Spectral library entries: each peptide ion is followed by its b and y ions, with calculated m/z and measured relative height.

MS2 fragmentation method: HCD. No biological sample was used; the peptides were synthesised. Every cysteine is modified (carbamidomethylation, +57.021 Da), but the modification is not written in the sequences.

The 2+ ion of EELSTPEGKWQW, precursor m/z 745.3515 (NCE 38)
205.097|11(y1) 259.092|100(b2) 333.156|7(y2) 372.177|6(b3) 459.209|2(b4) 465.727|8(y7^2+) 519.235|6(y3) 647.330|6(y4)
704.352|11(y5) 833.394|4(y6) 930.447|21(y7) 1031.495|2(y8) 1157.547|1(b10)

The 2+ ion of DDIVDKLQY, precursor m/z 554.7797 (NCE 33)
182.081|59(y1) 231.061|62(b2) 310.140|14(y2) 344.145|63(b3) 423.224|12(y3) 443.214|13(b4) 551.319|17(y4) 558.241|8(b5)
666.346|86(y5) 686.336|5(b6) 765.414|100(y6) 799.420|23(b7) 878.498|13(y7) 927.478|15(b8)

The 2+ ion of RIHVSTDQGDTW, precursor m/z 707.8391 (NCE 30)
205.097|45(y1) 270.192|12(b2) 306.145|57(y2) 347.703|1(b6^2+) 405.217|21(b7^2+) 407.251|27(b3) 421.172|1(y3) 469.246|21(b8^2+)
478.193|2(y4) 497.757|16(b9^2+) 506.320|60(b4) 555.270|100(b10^2+) 593.352|17(b5) 605.794|44(b11^2+) 694.399|14(b6) 721.279|2(y6)
809.426|55(b7) 822.326|1(y7) 937.485|25(b8) 994.506|15(b9) 1109.533|59(b10) 1145.486|3(y10) 1210.581|17(b11)

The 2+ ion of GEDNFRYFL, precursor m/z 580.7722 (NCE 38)
132.102|40(y1) 187.071|65(b2) 279.170|21(y2) 302.098|11(b3) 416.141|3(b4) 563.210|4(b5) 598.335|43(y4) 719.311|61(b6)
745.403|52(y5) 859.446|71(y6) 882.374|19(b7) 974.473|100(y7) 1029.443|7(b8)

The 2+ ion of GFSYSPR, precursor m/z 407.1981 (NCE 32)
175.119|11(y1) 205.097|18(b2) 272.172|12(y2) 292.129|3(b3) 359.204|31(y3) 522.267|25(y4) 609.299|100(y5)